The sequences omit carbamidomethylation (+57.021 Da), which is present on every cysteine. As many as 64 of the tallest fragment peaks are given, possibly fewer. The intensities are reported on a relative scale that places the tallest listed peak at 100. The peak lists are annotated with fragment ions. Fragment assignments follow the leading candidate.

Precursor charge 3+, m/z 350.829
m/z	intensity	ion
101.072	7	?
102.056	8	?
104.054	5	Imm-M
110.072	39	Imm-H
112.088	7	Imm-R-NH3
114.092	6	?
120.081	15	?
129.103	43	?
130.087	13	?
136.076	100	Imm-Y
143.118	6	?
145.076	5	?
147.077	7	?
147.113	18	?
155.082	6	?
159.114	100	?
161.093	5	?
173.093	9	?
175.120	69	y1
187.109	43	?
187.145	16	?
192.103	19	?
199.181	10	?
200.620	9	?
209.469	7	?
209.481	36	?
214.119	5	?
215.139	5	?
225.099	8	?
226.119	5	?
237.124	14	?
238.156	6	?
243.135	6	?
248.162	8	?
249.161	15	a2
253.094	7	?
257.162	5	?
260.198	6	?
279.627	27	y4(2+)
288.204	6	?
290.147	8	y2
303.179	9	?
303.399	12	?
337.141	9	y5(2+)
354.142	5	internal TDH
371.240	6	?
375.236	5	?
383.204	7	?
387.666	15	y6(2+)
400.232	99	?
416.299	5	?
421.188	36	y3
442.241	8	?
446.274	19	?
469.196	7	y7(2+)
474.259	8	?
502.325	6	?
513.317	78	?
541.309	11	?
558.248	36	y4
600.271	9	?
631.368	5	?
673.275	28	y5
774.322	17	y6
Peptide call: LYTDHMDR - secure
Modified residues: none | Formula: C44H67N13O15S | Bond coverage: 7 of 7 | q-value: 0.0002 | Protein: Peptide deformylase (CG6482, Q9VGY2) | Position in protein: 207-214 | Taxon: Drosophila melanogaster

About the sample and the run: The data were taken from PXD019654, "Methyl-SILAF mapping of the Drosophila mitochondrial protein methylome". The sample originates from Drosophila melanogaster. The peptides come from proteins digested with trypsin. Ion dissociation was performed by HCD.